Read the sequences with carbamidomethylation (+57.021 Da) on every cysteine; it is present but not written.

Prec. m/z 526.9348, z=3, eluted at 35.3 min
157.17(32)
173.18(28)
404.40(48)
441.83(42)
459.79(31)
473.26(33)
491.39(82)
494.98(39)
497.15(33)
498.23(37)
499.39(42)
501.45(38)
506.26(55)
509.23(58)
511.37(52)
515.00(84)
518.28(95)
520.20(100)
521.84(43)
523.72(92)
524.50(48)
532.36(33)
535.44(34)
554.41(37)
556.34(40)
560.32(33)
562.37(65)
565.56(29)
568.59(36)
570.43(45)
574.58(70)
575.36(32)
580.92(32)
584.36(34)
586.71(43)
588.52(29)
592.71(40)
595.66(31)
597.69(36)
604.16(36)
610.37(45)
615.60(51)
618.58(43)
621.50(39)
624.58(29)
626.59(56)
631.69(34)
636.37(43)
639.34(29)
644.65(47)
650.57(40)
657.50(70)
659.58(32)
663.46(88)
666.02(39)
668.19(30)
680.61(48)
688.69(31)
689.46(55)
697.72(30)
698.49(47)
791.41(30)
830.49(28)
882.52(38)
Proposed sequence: ALSKQEMQTATSQR [0.99]
Elemental formula: C63H111N21O24S
Calculated mass: 1577.7832 Da
Matched intensity: 14%
Bonds covered: 6 of 13
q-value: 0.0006
Protein: Heterogeneous nuclear ribonucleoprotein A3 isoform X1 (HNRNPA3, A0ABM5EU15)
Residues: 198-211
Precursor neutral mass: 1577.783 Da
Stretches of unproven order: A1-E6, S12-R14
Assignments:
491.39: y4
562.37: y5
663.46: y6
791.41: y7
657.50: b6
595.66: b11^2
157.17: a2 or y1-18

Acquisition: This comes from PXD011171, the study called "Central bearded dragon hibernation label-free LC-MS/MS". In terms of species, the sample is from Pogona vitticeps. The digest was prepared with trypsin. Which instrument? Orbitrap Fusion Lumos. Fragment m/z values are accurate only to about 0.5.